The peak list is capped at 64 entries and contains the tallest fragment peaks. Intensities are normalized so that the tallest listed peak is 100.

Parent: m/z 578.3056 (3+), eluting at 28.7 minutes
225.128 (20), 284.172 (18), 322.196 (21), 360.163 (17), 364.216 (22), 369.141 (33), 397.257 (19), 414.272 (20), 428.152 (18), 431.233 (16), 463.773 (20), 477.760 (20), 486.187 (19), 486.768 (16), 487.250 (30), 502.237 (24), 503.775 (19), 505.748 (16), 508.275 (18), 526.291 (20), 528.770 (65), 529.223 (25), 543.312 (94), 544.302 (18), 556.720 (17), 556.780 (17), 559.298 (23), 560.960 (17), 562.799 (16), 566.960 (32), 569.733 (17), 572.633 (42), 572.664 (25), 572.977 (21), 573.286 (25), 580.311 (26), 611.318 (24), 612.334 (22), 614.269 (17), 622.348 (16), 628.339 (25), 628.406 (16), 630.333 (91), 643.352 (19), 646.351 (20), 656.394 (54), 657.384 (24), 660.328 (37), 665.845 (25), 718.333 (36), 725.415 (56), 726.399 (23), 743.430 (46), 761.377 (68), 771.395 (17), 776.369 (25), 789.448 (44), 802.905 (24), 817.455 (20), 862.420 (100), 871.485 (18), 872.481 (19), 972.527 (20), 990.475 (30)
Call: KTIAELSQTMAQFHK
Estimated confidence: 99%
Mods: none
Molecular formula: C76H125N21O23S
Theoretical neutral mass: 1731.8978 Da
Share of listed intensity explained: 47%
Backbone bonds with an ion: 11 of 14
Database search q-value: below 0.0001
Precursor neutral mass: 1731.895 Da
Labelled peaks:
* 862.420 = y7
* 543.312 = b5
* 630.333 = y5
* 761.377 = y6
* 725.415 = b7-H2O
* 656.394 = b6
* 743.430 = b7
* 572.633 = precursor-NH3+++
* 660.328 = y11++
* 990.475 = y8
* 802.905 = y14++
* 559.298 = y4
* 726.399 = b7-NH3
* 414.272 = b4
* 477.760 = b9-H2O++
* 526.291 = b5-NH3
* 972.527 = b9
* 872.481 = b8 isotope
* 284.172 = y2
* 871.485 = b8
* 431.233 = y3
* 486.768 = b9++

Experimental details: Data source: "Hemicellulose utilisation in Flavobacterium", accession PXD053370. Sample organism: Flavobacterium sp. F52. Conditions of this sample: strain: DSM2064 (UW101); material: whole cells; medium: minimal A medium with xyloglucan. The proteins were cleaved with trypsin. What were the spectra measured on? Orbitrap Fusion.